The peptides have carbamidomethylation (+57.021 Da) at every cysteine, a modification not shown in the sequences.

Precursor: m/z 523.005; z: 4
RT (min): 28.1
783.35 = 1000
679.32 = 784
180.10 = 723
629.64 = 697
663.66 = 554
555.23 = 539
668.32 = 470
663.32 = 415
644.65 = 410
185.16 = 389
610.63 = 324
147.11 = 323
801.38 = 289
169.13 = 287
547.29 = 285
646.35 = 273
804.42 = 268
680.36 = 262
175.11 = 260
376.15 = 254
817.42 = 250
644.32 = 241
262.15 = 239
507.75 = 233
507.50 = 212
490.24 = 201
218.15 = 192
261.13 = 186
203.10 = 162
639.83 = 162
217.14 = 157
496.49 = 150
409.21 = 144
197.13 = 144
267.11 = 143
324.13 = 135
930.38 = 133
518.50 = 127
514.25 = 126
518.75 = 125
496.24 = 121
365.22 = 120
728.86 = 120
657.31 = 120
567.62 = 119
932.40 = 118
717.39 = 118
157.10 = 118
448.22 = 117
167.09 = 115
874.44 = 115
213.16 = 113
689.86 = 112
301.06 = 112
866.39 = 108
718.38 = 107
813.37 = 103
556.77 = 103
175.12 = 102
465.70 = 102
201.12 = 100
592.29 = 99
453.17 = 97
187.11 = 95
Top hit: not identified
Precursor neutral mass: 2087.991 Da

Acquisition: Peptides were produced with trypsin as the protease. Fragmented using HCD.